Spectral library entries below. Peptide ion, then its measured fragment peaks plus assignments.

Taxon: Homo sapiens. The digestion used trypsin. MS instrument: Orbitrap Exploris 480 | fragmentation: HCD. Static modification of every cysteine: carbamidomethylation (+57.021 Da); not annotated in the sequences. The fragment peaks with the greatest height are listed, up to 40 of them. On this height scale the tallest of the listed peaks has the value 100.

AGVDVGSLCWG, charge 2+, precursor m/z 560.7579
129.066	4	b2
130.065	19	?
132.081	8	?
132.101	5	?
133.043	18	imm C(cam)
141.102	14	?
144.081	4	?
159.092	100	imm W
170.060	8	?
183.113	5	?
187.087	8	?
215.103	5	?
216.102	14	?
225.102	3	?
228.135	6	b3
240.134	7	?
245.092	47	?
245.186	15	?
262.118	23	y2
272.124	6	int. GVD
272.176	11	?
274.121	6	?
288.134	17	?
299.103	11	?
300.171	11	?
316.129	50	?
319.122	11	?
343.160	20	b4
347.117	10	?
397.209	4	?
412.186	3	?
414.236	6	a5
418.177	4	int. GSLC
422.149	7	y3
429.214	7	?
442.227	4	b5
448.199	4	?
568.275	4	b7-H2O
586.289	4	b7
681.358	4	b8-H2O
Confidence in the match: 0.99

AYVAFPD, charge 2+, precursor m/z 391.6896
120.081	56	imm F
132.101	2	?
134.045	4	y1
136.076	46	imm Y
143.118	2	int. VA-CO
149.023	80	?
167.034	11	?
171.113	5	int. VA
191.119	3	int. AF-CO
207.113	35	a2
213.087	5	y2-H2O
217.133	2	int. FP-CO
219.113	5	int. AF
231.097	78	y2
233.165	100	?
235.108	27	b2
235.143	3	int. YV-CO
242.150	1	?
245.129	2	int. FP
245.186	7	?
261.160	18	?
263.139	5	int. YV
273.159	2	?
279.169	3	?
289.155	4	?
290.150	6	?
309.160	3	?
318.182	4	int. VAF
334.176	32	b3
337.155	5	?
362.172	2	?
377.219	1	a4
378.166	5	y3
382.176	2	?
389.219	2	?
405.214	7	b4
425.219	2	?
436.224	3	?
481.248	1	int. YVAF
507.261	2	?
Confidence in the match: 0.95

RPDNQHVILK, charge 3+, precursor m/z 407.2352
120.081	14	?
129.102	76	y1-H2O
130.086	70	y1-NH3
136.076	27	?
147.113	94	y1
175.119	14	?
185.165	7	int. VI-CO
213.160	8	int. VI
223.108	60	?
233.165	24	?
237.135	7	b2-NH3
246.127	13	?
251.102	7	?
260.197	26	y2
261.160	7	?
286.177	8	?
294.182	7	?
352.167	19	?
360.681	52	?
366.164	18	b6-NH3(2+)
369.188	17	b3
373.282	9	y3
374.678	100	b6(2+)
401.894	8	?
410.215	15	?
415.700	12	b7-NH3(2+)
424.212	65	b7(2+)
458.259	8	?
466.756	7	?
472.354	10	y4
480.755	15	b8(2+)
483.231	15	b4
500.257	13	?
561.300	26	?
562.302	53	?
571.354	8	?
583.296	13	a5
611.290	50	b5
748.348	32	b6
847.417	10	b7
Confidence in the match: 0.99